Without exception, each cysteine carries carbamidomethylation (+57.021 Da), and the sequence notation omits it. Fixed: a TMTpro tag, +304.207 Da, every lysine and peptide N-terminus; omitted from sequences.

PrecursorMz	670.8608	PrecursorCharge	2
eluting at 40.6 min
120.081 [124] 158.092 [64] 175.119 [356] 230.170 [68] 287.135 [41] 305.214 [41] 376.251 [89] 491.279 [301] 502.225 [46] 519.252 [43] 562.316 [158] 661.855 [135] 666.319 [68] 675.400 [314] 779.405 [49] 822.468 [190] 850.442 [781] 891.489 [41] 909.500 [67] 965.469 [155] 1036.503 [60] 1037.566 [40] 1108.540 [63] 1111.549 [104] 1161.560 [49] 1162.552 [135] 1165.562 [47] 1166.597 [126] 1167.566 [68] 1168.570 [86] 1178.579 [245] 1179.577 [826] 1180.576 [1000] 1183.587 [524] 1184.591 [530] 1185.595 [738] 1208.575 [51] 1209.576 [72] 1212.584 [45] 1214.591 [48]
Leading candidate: ADAIFSQER [confident]
Formula: C52[13C]7H94N14[15N]2O19
Monoisotopic mass: 1339.7057 Da
Mass error: +1.0 ppm
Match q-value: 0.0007
Protein match: Aryl hydrocarbon receptor nuclear translocator 2 (Arnt2, Q61324)
Species: Mus musculus
Precursor neutral mass: 1339.707 Da
Order not fixed by the main ion series: none
Matched peaks: 850.442 [y7], 175.119 [y1], 675.400 [b4], 491.279 [b2], 822.468 [b5], 562.316 [b3], 965.469 [y8], 661.855 [prec-H2O^2], 1166.597 [b8], 120.081 [imm(F)], 376.251 [b1], 666.319 [y5], 909.500 [b6], 158.092 [y1-NH3], 779.405 [y6], 502.225 [y4-NH3], 519.252 [y4], 891.489 [b6-H2O], 287.135 [y2-NH3], 305.214 [whole tag], 1037.566 [b7]

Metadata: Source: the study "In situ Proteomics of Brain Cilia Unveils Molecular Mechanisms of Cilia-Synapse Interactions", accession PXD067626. Biological source: Mus musculus. Sample conditions: extract: streptavidin-enriched biotinylated proteins; fraction: fraction 4. Proteolysis was carried out with trypsin. Fragmented using HCD.